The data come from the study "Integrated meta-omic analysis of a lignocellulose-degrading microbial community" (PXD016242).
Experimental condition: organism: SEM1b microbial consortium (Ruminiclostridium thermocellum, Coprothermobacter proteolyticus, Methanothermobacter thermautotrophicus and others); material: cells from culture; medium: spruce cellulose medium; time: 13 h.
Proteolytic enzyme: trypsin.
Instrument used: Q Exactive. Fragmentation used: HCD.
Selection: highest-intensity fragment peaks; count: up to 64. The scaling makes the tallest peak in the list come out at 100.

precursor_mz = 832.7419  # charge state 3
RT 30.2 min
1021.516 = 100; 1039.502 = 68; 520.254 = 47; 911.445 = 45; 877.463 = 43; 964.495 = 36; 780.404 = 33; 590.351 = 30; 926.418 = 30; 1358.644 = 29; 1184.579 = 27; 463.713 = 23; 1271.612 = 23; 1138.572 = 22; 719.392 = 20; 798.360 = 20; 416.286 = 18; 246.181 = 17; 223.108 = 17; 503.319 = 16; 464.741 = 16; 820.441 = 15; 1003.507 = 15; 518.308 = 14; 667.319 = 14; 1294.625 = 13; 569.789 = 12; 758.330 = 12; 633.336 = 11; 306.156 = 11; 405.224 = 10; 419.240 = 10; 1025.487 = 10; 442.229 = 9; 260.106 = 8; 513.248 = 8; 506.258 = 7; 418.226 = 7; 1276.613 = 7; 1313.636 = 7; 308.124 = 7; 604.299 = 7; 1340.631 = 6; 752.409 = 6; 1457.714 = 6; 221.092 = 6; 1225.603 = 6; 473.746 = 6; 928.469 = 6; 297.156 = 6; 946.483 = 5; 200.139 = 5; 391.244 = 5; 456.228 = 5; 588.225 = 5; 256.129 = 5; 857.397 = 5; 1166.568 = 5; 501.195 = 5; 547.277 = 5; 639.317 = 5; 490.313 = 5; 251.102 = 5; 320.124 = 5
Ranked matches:
  IPAHVDFMQVSSYGSGTESSGIVK (99%)
Formula: C109H170N28O37S | Monoisotopic mass: 2495.2002 Da | Bond coverage: 18 of 23 | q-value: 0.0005 | Precursor neutral mass: 2495.204 Da
Assignments:
m/z 1021.516: y11
m/z 1039.502: b9
m/z 520.254: b9 2+
m/z 911.445: b8
m/z 877.463: y9
m/z 964.495: y10
m/z 780.404: b7
m/z 590.351: y6
m/z 1358.644: y14
m/z 1184.579: y12
m/z 1271.612: y13
m/z 1138.572: b10
m/z 719.392: y7
m/z 416.286: y4
m/z 246.181: y2
m/z 223.108: int SY-CO
m/z 503.319: y5
m/z 820.441: y8
m/z 1003.507: y11-H2O
m/z 518.308: b5
m/z 667.319: int PAHVDF
m/z 1294.625: b12-H2O
m/z 569.789: b10 2+
m/z 633.336: b6
m/z 306.156: int PAH
m/z 405.224: int PAHV
m/z 419.240: b4
m/z 260.106: int MQ
m/z 308.124: int SYG
m/z 604.299: b11-H2O 2+
m/z 1340.631: y14-H2O
m/z 752.409: a7
m/z 1457.714: y15
m/z 221.092: int YG
m/z 1225.603: b11
m/z 473.746: y10-H2O 2+
m/z 946.483: y10-H2O
m/z 391.244: a4
m/z 456.228: b8 2+
m/z 1166.568: y12-H2O
m/z 490.313: a5
m/z 251.102: int SY